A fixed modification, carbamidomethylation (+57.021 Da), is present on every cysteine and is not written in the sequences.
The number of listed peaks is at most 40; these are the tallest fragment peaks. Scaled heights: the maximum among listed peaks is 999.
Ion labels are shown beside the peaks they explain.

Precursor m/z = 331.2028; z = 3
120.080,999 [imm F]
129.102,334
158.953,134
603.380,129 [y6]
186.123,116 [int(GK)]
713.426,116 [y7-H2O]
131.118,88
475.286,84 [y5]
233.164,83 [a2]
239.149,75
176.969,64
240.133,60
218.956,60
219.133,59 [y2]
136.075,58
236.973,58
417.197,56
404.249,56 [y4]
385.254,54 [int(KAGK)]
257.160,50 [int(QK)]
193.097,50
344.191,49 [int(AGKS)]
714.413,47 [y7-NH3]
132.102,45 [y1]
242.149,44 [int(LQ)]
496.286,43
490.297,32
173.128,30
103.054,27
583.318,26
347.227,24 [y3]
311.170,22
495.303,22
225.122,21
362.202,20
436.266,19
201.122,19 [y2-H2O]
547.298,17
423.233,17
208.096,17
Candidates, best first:
  FLQKAGKSL: 0.99
Calculated mass: 990.5862 Da | Mass error: +0.4 ppm | Protein match: 5-aminolevulinate synthase, non-specific, mitochondrial (ALAS1, P13196) | Residues: 18-26 | Precursor neutral mass: 990.587 Da | Stretches of unproven order: F1-Q3

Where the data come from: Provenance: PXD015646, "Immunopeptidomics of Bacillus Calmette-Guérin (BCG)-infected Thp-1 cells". Experimental condition: organism: Homo sapiens infected with Mycobacterium bovis BCG; strain: THP-1; material: macrophage-like cells (PMA-differentiated); treatment: infection with BCG-GFP; extract: HLA class I-bound peptides (W6/32 immunoprecipitation); fraction: pooled even HPLC fractions. The peptides went into the measurement without being digested by a protease. Data were collected on Orbitrap Fusion Lumos.